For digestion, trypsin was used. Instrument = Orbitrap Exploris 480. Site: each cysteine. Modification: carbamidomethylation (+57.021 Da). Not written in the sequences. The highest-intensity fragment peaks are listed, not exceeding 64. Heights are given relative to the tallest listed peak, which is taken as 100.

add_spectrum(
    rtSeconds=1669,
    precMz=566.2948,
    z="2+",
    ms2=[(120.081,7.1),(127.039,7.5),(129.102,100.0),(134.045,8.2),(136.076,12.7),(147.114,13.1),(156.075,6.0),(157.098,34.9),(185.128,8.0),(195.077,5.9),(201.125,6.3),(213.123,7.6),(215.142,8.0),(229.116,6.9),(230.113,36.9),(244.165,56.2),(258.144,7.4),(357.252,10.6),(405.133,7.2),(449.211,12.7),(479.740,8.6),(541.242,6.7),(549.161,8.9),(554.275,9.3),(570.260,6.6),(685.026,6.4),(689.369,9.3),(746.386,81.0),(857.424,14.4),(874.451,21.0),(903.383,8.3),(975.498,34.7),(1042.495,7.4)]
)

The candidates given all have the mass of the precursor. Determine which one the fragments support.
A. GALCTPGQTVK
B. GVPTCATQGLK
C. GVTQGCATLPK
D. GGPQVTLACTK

Answer: C

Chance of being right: 99%
Assigned peaks: y1 = 147.114 | y2 = 244.165 | y3 = 357.252 | y6 = 689.369 | y7 = 746.386 | y8 = 874.451 | y9 = 975.498 | b2 = 157.098 | b3 = 258.144 | y8-NH3 = 857.424 | y9-NH3²⁺ = 479.740 | a2 = 129.102 | internal VT = 201.125 | internal TL = 215.142 | internal TQ = 230.113